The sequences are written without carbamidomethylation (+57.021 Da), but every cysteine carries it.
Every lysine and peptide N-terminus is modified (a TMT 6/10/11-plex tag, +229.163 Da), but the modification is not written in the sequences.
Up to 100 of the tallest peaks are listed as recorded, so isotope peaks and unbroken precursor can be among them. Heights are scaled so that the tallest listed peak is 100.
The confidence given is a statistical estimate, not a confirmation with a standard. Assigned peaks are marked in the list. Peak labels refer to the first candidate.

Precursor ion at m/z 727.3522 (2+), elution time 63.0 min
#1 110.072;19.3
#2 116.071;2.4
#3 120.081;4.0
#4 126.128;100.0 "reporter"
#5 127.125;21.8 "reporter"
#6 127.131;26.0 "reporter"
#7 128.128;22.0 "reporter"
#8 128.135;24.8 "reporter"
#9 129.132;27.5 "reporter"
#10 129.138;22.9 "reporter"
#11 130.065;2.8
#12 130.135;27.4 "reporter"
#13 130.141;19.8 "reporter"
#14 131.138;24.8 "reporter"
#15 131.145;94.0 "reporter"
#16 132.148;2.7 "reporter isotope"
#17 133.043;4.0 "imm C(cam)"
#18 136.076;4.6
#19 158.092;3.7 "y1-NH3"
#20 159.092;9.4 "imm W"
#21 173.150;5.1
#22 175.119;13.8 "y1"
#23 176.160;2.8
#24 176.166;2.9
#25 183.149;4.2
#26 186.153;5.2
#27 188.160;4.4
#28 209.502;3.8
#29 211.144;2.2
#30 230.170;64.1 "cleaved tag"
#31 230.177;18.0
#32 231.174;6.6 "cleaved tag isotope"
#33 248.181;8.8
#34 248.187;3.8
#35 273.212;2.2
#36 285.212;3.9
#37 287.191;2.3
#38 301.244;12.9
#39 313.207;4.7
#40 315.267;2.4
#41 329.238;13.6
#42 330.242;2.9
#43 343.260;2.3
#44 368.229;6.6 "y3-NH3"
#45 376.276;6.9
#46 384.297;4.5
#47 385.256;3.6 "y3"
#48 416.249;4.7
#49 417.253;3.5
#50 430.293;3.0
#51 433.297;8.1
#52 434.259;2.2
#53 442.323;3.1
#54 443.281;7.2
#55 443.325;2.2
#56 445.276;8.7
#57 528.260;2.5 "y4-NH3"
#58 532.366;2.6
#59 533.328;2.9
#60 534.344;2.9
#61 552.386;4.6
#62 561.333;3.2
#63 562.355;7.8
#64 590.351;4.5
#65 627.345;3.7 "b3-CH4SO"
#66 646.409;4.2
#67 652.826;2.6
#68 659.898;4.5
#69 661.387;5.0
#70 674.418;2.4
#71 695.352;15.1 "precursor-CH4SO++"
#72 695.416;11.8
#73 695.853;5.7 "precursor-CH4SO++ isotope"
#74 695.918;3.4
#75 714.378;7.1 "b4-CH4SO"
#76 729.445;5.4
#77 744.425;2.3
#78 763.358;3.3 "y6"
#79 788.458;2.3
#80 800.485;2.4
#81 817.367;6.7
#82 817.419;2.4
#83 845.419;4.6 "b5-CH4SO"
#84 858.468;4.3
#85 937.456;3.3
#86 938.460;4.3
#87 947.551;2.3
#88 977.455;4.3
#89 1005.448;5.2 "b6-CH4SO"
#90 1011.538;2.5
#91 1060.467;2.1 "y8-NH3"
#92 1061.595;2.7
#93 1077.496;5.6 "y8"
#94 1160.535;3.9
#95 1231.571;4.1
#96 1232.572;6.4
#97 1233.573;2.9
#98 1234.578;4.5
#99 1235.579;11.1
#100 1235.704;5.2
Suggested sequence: M(ox)WQSMCPLR
Assignment confidence: 90%
Modified residues: oxidation on M1
Mass error: +1.3 ppm
Matched intensity: 63%
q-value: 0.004
From protein: U5 small nuclear ribonucleoprotein 200 kDa helicase (SNRNP200, O75643)
Protein's organism: Homo sapiens
Precursor neutral mass: 1452.690 Da
Residues whose order the peaks leave open: W2-Q3, S4-C6, P7-L8

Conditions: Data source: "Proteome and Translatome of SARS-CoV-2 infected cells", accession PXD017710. The biological source of the sample is Homo sapiens. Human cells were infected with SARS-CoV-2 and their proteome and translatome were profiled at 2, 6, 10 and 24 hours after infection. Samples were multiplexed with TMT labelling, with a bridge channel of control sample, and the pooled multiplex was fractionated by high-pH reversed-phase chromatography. Sample conditions: run type: fraction series; material: cells; fraction: 8. Digestion protease: trypsin. The instrument in this experiment was Q Exactive HF; ions were fragmented by HCD.